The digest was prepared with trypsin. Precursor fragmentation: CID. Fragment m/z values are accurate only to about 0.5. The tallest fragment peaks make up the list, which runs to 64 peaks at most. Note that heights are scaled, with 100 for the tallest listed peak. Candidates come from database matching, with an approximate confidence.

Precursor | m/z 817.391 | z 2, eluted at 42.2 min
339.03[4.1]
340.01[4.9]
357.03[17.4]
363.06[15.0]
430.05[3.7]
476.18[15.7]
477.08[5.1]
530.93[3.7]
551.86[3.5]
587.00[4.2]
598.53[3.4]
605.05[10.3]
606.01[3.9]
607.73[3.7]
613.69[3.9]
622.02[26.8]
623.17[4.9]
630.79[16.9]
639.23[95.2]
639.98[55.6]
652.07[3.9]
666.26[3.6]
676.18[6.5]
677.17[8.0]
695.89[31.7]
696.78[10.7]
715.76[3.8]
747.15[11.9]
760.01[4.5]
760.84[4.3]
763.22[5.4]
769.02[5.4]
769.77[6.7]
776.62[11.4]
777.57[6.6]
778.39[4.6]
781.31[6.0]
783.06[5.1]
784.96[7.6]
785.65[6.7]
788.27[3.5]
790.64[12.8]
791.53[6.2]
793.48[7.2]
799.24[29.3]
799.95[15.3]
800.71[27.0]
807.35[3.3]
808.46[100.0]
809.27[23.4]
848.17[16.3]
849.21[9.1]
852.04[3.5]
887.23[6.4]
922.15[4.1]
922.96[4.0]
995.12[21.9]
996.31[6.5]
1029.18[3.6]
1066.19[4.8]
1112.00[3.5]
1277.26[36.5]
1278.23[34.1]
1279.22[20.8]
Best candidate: QDLPNAM[Oxidation]TAAEITDK (confidence 99%)
PTMs: oxidation on M7; Theoretical neutral mass: 1632.7665 Da; Bond coverage: 10 of 14
Explained peaks:
b3-H2O 339.03
b3-NH3 340.01
b3 357.03
y3 363.06
y4 476.18
y4 isotope 477.08
y5-H2O 587.00
y5 605.05
y5 isotope 606.01
b6-NH3 622.02
b6-NH3 isotope 623.17
b6 or y12++ 639.23
y6 676.18
y13++ 695.89
y7 747.15
b7-NH3 769.02
precursor-H2O++ 808.46
y8 848.17
y8 isotope 849.21
b8 887.23
y9 995.12
y9 isotope 996.31
b10 1029.18
y10 1066.19
y12 1277.26
y12 isotope 1278.23